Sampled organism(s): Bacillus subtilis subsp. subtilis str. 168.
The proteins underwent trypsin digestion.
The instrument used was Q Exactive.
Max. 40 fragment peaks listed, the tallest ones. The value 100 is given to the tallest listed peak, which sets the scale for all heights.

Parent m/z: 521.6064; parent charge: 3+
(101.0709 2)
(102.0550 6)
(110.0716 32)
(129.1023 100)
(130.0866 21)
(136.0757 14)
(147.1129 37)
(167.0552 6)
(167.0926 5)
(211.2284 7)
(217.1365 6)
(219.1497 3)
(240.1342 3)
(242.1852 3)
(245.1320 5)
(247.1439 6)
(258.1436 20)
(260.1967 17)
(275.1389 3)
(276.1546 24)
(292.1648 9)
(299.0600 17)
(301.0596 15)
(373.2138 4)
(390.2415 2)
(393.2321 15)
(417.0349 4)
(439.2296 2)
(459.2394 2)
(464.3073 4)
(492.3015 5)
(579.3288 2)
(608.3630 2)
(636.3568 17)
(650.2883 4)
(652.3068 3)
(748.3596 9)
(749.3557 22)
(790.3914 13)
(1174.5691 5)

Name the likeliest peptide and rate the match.
  RVHVSGHGSQEELK [near certain, 99%]

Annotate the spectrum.
* 101.0709 = Q immonium
* 102.0550 = E immonium
* 110.0716 = H immonium
* 129.1023 = y1-H2O+
* 130.0866 = y1-NH3+
* 147.1129 = y1+
* 242.1852 = y2-H2O+
* 260.1967 = y2+
* 393.2321 = b3+
* 459.2394 = b9++
* 464.3073 = a4+
* 492.3015 = b4+
* 579.3288 = b5+
* 608.3630 = a6+
* 636.3568 = b6+
* 652.3068 = b12++
* 790.3914 = y7+
* 1174.5691 = b11+

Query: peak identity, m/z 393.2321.
m/z 393.2321, ion b3+, the first 3 residues (RVH), charge 1+.

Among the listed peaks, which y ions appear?
y1, y2 and y7.

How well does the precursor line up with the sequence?
Theoretical m/z 521.6060; mass error +0.8 ppm.

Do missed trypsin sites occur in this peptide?
1, namely after R1.